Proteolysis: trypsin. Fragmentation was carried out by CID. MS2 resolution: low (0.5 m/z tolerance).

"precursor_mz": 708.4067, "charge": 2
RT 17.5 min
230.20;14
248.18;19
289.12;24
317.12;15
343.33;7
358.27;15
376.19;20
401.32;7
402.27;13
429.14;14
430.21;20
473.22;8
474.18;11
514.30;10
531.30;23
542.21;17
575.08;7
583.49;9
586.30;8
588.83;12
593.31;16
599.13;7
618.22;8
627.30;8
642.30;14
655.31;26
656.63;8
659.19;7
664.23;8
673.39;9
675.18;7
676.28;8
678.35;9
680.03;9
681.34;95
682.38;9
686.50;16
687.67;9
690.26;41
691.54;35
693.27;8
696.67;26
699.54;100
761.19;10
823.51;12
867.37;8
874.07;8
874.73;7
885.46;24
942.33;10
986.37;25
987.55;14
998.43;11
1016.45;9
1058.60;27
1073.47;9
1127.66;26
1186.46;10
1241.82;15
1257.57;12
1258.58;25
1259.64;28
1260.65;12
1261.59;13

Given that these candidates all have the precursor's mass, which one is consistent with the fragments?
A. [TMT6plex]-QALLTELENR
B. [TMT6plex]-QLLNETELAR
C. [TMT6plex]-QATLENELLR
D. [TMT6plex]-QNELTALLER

A, i.e. [TMT6plex]-QALLTELENR. A count of matched b and y ions gives 14 for A, 5 for B, 6 for C and 4 for D.

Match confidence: 99%
Peak identities: y2 289.12, y4 531.30, y8 987.55, y9 1058.60, b1 358.27, b3 542.21, b4 655.31, b6 885.46, b8 1127.66, b9 1241.82, y5-H2O 642.30, b6-H2O 867.37, a2 401.32, y4-NH3 or a3 514.30, precursor-H2O(2+) 699.54